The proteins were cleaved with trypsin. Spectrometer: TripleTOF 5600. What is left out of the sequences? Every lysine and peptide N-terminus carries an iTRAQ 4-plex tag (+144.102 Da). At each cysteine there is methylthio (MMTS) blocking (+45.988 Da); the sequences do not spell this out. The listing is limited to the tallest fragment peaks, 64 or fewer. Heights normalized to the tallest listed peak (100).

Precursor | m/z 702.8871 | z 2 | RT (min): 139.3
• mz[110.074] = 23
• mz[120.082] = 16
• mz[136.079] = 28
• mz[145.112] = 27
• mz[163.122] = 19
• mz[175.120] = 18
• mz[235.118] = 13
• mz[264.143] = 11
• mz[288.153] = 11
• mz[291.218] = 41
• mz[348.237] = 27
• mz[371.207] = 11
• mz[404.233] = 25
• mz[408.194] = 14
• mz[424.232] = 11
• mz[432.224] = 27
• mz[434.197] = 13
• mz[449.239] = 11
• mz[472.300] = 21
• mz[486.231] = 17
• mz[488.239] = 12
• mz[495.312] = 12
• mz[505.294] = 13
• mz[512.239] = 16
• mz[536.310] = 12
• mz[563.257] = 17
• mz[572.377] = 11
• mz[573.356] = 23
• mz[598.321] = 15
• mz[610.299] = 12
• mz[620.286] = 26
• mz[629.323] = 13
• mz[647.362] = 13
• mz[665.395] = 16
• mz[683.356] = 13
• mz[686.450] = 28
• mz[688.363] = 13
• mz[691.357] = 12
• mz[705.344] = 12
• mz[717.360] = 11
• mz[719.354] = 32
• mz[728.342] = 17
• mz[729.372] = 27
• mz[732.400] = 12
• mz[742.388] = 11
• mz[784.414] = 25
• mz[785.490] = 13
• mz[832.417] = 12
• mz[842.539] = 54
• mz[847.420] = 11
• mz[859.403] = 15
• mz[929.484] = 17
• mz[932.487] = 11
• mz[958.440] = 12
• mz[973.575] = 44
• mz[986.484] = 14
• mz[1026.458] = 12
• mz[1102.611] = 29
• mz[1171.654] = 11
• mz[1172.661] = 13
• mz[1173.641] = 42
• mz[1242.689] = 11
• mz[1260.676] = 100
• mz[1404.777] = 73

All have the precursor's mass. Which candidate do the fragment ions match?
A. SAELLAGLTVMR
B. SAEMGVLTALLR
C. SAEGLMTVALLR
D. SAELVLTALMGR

Selected: B, SAEMGVLTALLR. Matched b and y fragment ions: 4 for A, 9 for B, 4 for C and 4 for D.

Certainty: 0.90
Assigned peaks: 175.120 y1, 404.233 a3, 432.224 b3, 563.257 b4, 573.356 y5, 620.286 b5, 686.450 y6, 719.354 b6, 832.417 b7, 842.539 y8, 973.575 y9, 986.484 b9-H2O, 1102.611 y10, 1173.641 y11